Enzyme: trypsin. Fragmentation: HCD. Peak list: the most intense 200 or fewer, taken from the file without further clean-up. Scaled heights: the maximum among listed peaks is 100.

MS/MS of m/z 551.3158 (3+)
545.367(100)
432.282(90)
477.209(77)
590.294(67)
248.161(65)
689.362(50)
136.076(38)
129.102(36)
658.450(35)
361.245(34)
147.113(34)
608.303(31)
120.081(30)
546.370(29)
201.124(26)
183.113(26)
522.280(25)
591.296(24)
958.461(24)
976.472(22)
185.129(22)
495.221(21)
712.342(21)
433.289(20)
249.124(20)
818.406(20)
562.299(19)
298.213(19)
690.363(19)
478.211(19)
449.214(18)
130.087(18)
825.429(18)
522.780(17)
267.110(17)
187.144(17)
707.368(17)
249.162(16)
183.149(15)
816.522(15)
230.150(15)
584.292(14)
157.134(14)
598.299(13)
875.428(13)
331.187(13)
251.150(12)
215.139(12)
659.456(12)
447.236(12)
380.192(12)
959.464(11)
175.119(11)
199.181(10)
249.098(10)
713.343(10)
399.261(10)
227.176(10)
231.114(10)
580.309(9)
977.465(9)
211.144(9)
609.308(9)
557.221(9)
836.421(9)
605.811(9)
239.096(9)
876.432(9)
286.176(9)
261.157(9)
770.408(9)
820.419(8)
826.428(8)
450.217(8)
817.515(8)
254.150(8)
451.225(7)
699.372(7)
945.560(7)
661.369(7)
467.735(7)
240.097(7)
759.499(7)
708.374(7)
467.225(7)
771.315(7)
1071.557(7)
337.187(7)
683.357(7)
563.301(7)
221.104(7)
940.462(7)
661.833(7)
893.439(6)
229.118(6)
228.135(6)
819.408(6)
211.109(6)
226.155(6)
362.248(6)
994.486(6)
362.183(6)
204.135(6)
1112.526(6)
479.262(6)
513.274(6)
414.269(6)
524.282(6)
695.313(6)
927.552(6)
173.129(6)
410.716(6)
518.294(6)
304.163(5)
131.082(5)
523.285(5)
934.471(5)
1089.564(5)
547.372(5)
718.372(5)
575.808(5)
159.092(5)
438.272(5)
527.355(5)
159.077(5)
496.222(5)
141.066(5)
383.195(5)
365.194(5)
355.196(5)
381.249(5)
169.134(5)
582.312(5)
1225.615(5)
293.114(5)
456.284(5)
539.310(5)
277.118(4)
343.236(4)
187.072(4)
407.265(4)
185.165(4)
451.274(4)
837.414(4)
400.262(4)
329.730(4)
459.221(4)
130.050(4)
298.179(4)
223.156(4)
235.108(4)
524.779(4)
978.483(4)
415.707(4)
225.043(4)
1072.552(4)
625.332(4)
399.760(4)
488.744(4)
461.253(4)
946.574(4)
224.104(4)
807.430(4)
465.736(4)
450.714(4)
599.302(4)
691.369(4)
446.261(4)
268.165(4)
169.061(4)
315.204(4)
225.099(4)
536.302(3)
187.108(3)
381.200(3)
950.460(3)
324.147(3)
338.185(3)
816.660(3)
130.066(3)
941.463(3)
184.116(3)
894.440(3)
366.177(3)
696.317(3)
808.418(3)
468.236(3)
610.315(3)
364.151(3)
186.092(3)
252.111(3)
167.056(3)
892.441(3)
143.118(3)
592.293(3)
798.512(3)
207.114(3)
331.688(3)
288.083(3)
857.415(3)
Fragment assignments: {"147.113": "y_1", "248.161": "y_2", "361.245": "y_3", "432.282": "y_4", "545.367": "y_5", "658.450": "y_6", "329.730": "y_6^2", "759.499": "y_7", "816.522": "y_8", "945.560": "y_9", "229.118": "b_2", "495.221": "b_4", "608.303": "b_5", "707.368": "b_6", "836.421": "b_7", "893.439": "b_8", "994.486": "b_9", "129.102": "y_1-H2O", "130.087": "y_1-NH3", "230.150": "y_2-H2O", "343.236": "y_3-H2O", "414.269": "y_4-H2O", "527.355": "y_5-H2O", "798.512": "y_8-H2O", "927.552": "y_9-H2O", "211.109": "b_2-H2O", "477.209": "b_4-H2O", "590.294": "b_5-H2O", "689.362": "b_6-H2O", "818.406": "b_7-H2O", "875.428": "b_8-H2O", "976.472": "b_9-H2O", "488.744": "b_9-H2O^2", "1089.564": "b_10-H2O", "201.124": "a_2", "467.225": "a_4", "580.309": "a_5", "808.418": "a_7", "131.082": "int(GT-CO)", "141.066": "int(GT-H2O)", "157.134": "int(IA-CO)", "159.077": "int(GT)", "169.061": "int(EG-H2O)", "185.129": "int(IA)", "187.072": "int(EG)", "187.144": "int(TI-CO)", "199.181": "int(II-CO)", "215.139": "int(TI)", "223.156": "int(HL-CO)", "227.176": "int(II)", "249.098": "int(EH-H2O)", "251.150": "int(HL)", "267.110": "int(EH)", "268.165": "int(ALT-H2O)", "286.176": "int(ALT)", "298.213": "int(IIA)", "362.183": "int(EHL-H2O)", "366.177": "int(VEH)", "380.192": "int(EHL)", "399.261": "int(TIIA)", "479.262": "int(VEHL)", "249.162": "y_2 iso1", "362.248": "y_3 iso1", "400.262": "int(TIIA) iso1", "433.289": "y_4 iso1", "478.211": "b_4-H2O iso1", "496.222": "b_4 iso1", "546.370": "y_5 iso1", "547.372": "y_5 iso2", "591.296": "b_5-H2O iso1", "609.308": "b_5 iso1", "610.315": "b_5 iso2", "659.456": "y_6 iso1", "690.363": "b_6-H2O iso1", "691.369": "b_6-H2O iso2", "708.374": "b_6 iso1", "819.408": "b_7-H2O iso1", "876.432": "b_8-H2O iso1", "894.440": "b_8 iso1"}
Candidate sequences:
* EVEHLVEGTIIALTK | secure, 99%
Elemental formula: C74H126N18O24
Monoisotopic mass: 1650.9192 Da
Error: +3.8 ppm
Matched intensity: 60%
Cleavages seen: 12 of 14
Stretches of unproven order: E1-V2, E3-H4